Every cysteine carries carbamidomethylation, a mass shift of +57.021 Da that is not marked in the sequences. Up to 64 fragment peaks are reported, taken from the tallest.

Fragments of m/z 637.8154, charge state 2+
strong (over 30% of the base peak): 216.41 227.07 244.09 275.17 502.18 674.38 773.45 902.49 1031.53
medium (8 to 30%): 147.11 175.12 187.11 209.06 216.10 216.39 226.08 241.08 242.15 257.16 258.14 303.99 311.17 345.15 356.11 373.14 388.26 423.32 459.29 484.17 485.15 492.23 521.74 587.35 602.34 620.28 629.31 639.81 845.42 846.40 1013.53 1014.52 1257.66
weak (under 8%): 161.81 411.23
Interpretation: DQEEVSQAIQK
Posterior probability: 99%
Other candidates: none close
Elemental formula: C52H87N15O22; Calculated monoisotopic mass: 1273.6150 Da; Backbone bonds with an ion: 9 of 10; Taxon: Bos taurus; Stretches of unproven order: D1-Q2
Interpreted peaks: y1 147.11, VS internal 187.11, a2 216.10, b2-H2O 226.08, b2-NH3 227.07, IQ internal 242.15, b2 244.09, y2-H2O 257.16, y2-NH3 258.14, y2 275.17, b3-NH3 356.11, b3 373.14, y3 388.26, y4 459.29, b4-H2O 484.17, b4-NH3 485.15, b4 502.18, y5 587.35, y6 674.38, y7 773.45, y8 902.49, y9-H2O 1013.53, y9 1031.53

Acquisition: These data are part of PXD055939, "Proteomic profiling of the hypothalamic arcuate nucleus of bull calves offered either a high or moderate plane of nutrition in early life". Organism(s): Bos taurus. Conditions of this sample: material: hypothalamic arcuate nucleus. Proteolysis: trypsin. The instrument was Q Exactive HF, and the fragmentation method was HCD.